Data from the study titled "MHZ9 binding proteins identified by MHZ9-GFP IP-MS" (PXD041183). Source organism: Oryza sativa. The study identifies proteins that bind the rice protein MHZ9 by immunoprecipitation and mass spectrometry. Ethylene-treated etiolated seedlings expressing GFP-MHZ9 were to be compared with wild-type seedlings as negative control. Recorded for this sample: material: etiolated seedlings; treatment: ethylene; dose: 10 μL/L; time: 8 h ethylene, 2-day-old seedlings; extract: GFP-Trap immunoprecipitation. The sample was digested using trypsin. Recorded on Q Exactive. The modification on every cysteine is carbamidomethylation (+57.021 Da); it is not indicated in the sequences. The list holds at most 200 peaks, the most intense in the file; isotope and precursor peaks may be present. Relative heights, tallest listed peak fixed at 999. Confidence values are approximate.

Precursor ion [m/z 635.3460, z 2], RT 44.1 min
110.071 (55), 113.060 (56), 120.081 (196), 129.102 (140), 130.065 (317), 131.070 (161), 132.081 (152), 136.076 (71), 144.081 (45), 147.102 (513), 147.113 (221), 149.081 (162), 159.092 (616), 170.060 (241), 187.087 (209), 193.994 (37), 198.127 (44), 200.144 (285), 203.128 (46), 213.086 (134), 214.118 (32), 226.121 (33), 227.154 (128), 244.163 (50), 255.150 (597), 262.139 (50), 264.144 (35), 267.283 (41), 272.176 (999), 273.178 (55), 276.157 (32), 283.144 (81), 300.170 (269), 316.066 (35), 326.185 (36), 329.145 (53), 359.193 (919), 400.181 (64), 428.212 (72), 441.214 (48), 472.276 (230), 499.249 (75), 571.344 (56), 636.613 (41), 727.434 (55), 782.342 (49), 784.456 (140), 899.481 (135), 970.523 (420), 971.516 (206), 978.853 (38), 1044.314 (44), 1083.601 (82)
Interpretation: WLADGGVVLPDK (0.99)
Elemental formula: C59H92N14O17 | Theoretical neutral mass: 1268.6765 Da | Bonds covered: 10 of 11 | Protein match: Protein arginine N-methyltransferase 1 (PRMT1, Q0J2C6) | Location: 200-211 | Order not fixed by the main ion series: G6-V7
What each peak is:
ion	m/z
y1-18	129.102
y1	147.113
W immonium	159.092
int. PD	213.086
int. GGV	214.118
y2	262.139
a2	272.176
a2 M+1	273.178
b2	300.170
int. DGGV	329.145
y3	359.193
y4	472.276
y5	571.344
y7	727.434
y8	784.456
y9	899.481
y10	970.523
y11	1083.601